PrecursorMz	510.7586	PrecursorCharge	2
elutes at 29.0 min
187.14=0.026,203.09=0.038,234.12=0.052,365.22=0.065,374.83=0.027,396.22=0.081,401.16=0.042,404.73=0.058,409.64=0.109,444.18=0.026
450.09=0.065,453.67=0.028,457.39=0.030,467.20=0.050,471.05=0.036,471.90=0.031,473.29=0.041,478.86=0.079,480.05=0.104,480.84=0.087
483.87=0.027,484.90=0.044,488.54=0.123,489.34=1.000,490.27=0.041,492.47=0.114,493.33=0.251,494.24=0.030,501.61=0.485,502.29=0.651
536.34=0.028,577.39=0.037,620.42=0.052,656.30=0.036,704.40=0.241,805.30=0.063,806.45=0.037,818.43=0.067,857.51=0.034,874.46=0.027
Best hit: SDNPAK[Carbamyl]FAK 0.80
Fragment assignments:
187.14=0.026 ?,203.09=0.038 b_2,234.12=0.052 ?,365.22=0.065 y_3,374.83=0.027 ?,396.22=0.081 b_4-H2O,401.16=0.042 ?,404.73=0.058 ?,409.64=0.109 y_7++,444.18=0.026 ?
450.09=0.065 ?,453.67=0.028 ?,457.39=0.030 ?,467.20=0.050 ?,471.05=0.036 ?,471.90=0.031 ?,473.29=0.041 ?,478.86=0.079 ?,480.05=0.104 ?,480.84=0.087 ?
483.87=0.027 ?,484.90=0.044 ?,488.54=0.123 ?,489.34=1.000 ?,490.27=0.041 ?,492.47=0.114 ?,493.33=0.251 ?,494.24=0.030 ?,501.61=0.485 p-H2O++,502.29=0.651 ?
536.34=0.028 y_4,577.39=0.037 ?,620.42=0.052 ?,656.30=0.036 b_6,704.40=0.241 y_6,805.30=0.063 ?,806.45=0.037 ?,818.43=0.067 y_7,857.51=0.034 ?,874.46=0.027 b_8

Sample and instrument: Taxon: Bacillus subtilis subsp. subtilis str. 168. Conditions of this sample: strain: 168 trp+; material: cells; extract: Lys-C digest; method: LTQ Orbitrap Elite, CID. Ions fragmented via CID. Fragment tolerance: 0.5 m/z.